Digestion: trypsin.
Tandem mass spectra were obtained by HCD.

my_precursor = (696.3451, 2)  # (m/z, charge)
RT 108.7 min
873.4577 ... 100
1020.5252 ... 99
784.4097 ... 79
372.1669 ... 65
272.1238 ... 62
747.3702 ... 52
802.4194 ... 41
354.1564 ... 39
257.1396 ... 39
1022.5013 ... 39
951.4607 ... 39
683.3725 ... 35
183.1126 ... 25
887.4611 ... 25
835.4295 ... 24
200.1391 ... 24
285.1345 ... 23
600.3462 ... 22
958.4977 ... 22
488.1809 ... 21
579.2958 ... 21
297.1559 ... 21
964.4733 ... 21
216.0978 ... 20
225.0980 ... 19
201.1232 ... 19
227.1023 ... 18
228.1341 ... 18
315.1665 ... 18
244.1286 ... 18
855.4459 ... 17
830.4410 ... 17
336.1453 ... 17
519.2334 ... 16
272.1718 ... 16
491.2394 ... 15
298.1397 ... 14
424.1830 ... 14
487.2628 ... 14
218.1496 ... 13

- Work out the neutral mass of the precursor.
  1390.676 Da, from (m/z − 1.00728) × 2.

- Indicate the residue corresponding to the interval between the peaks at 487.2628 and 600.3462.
  The gap comes to 113.0834. The residue that fits is leucine or isoleucine (L/I), residue mass 113.0841.

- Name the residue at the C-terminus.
  It is arginine (R).

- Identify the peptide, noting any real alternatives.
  {"FSHFAW[Oxidation]LNTPR": "90%"}

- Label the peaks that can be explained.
  873.4577 is y_7; 1020.5252 is y_8; 784.4097 is y_6-18; 372.1669 is b_3; 802.4194 is y_6; 354.1564 is b_3-18; 257.1396 is internal HF-28; 200.1391 is internal LN-28; 285.1345 is internal HF; 600.3462 is y_5; 579.2958 is y_9(2+); 216.0978 is internal NT; 225.0980 is internal SH; 228.1341 is internal LN; 855.4459 is y_7-18; 519.2334 is b_4; 272.1718 is y_2; 491.2394 is a_4; 487.2628 is y_4

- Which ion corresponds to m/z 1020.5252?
  For m/z 1020.5252, the assignment is y_8: the last 8 residues (FAWLNTPR), charge 1+.

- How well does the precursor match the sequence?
  Referenced to the computed m/z of 696.3464, the error is -1.8 ppm.

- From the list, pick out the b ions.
  b3 and b4.

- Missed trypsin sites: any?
  No site was missed.